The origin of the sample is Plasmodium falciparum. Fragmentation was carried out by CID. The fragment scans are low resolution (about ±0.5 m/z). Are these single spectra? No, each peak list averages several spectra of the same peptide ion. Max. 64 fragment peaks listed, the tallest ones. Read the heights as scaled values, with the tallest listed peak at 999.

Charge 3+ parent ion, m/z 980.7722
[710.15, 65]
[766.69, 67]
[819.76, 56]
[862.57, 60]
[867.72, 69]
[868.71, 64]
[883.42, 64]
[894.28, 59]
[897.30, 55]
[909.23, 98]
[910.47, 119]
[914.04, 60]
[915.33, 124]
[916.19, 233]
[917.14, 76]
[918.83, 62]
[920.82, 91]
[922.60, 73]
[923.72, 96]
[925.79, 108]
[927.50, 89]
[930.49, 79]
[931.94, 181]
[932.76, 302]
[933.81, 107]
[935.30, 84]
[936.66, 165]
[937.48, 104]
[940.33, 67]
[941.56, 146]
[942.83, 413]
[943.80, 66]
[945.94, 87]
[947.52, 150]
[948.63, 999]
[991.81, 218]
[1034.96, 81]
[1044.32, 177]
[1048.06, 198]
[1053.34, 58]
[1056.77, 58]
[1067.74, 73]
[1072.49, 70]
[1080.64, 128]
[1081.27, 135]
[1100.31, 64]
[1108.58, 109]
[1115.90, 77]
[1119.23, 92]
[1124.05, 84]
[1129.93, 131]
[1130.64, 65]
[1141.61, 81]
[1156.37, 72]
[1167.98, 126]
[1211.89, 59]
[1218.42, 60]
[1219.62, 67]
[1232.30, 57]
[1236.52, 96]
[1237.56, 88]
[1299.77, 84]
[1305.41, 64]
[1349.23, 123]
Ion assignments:
ion	m/z
y8	862.57
y10	1108.58
y11	1236.52
y17-98^2	930.49
y23-98^2	1299.77
b9-17	1053.34
b10-98	1100.31
y11 iso1	1237.56
Best match: MIS(ph)NDDVKSQLLS(ph)IQDMSEEGLLSK
Est. probability: 50%
Competing matches: MIS(ph)NDDVKS(ph)QLLSIQDMSEEGLLSK - 30%; MISNDDVKS(ph)QLLS(ph)IQDMSEEGLLSK - 20%